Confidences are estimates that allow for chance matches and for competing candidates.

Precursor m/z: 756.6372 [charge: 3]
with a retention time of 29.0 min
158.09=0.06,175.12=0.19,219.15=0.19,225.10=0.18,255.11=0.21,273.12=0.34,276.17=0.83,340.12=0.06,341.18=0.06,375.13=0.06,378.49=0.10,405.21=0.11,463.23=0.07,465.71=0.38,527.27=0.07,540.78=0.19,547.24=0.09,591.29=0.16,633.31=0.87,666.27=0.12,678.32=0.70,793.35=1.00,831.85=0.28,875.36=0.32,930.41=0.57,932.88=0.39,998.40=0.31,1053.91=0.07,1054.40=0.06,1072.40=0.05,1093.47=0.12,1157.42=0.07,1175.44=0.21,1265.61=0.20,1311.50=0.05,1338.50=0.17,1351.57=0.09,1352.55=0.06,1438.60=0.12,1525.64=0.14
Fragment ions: y_1 +R at 175.12 | y_2 +T at 276.17 | y_3 +E at 405.21 | y_4 +W at 591.29 | y_5 +S at 678.32 | y_6 +D at 793.35 | y_7 +H at 930.41 | y_7^2 at 465.71 | y_8 +Y at 1093.47 | y_8^2 at 547.24 | y_11 +GSN at 1351.57 | y_12 +S at 1438.60 | y_14^2 +HS at 831.85 | y_15^2 +S at 875.36 | y_16^2 +D at 932.88 | y_17^2 +M at 998.40 | b_3 +GSQ at 273.12 | b_12 at 1175.44 | b_13 +Y at 1338.50 | y_1-NH3 at 158.09 | y_18-NH3^2 at 1053.91 | b_3-H2O at 255.11 | b_12-H2O at 1157.42 | int SH at 225.10 | int DSH at 340.12 | int QMD at 375.13
Possible peptides:
  GSQMDSHSSGSNYHDSWETR (almost certain)
Modified residues: none
Formula: C91H130N30O37S
Precursor error: -1.6 ppm
Source protein: Zinc finger CCCH domain-containing protein 13 (Zc3h13, E9Q784)
Residues: 641-660
Measured neutral mass: 2266.890 Da

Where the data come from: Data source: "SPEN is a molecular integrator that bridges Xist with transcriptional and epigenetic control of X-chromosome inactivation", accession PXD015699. Sample source (organism): Mus musculus. The proteins had been digested by trypsin. Mass spectrometer Q Exactive HF-X, fragmentation HCD.